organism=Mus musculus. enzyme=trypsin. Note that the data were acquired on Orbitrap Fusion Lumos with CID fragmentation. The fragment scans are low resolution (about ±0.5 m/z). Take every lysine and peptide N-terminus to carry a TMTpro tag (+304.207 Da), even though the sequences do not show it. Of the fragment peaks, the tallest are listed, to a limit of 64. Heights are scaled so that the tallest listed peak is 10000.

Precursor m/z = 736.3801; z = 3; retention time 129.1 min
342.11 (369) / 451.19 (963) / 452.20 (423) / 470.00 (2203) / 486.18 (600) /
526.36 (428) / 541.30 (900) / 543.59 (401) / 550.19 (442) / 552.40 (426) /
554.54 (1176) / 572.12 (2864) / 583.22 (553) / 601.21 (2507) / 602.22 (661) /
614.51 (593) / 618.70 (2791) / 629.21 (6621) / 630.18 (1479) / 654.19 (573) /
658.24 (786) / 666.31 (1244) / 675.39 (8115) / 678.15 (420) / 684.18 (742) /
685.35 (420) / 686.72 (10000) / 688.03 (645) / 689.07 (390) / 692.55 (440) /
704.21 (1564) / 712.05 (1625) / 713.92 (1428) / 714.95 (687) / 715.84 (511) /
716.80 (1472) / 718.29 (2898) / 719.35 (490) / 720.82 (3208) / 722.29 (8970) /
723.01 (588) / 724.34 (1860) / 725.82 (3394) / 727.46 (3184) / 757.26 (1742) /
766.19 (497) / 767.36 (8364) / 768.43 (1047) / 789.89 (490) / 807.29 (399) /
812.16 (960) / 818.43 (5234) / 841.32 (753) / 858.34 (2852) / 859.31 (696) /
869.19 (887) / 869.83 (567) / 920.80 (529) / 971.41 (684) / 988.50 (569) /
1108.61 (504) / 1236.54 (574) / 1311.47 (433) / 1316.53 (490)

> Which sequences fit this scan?
VSYIPDEQITQGPENGR (99%)

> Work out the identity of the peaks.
{"486.18": "y9++", "541.30": "y10-H2O++", "550.19": "y10++", "572.12": "y5", "618.70": "b8++", "629.21": "y6", "630.18": "y6 isotope", "654.19": "b3", "666.31": "b9-H2O++", "675.39": "b9++", "716.80": "b10-H2O++", "720.82": "y13++", "725.82": "b10++", "757.26": "y7", "767.36": "b4", "768.43": "b4 isotope", "789.89": "b11++", "818.43": "b12++", "841.32": "y8-NH3", "858.34": "y8", "859.31": "y8 isotope", "971.41": "y9", "988.50": "b15++", "1108.61": "b7", "1236.54": "b8"}

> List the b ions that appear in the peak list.
b3, b4, b7, b8, b9, b10, b11, b12 and b15.

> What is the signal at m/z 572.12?
The peak at m/z 572.12 comes from y5, that is, the last 5 residues (PENGR), charge 1+.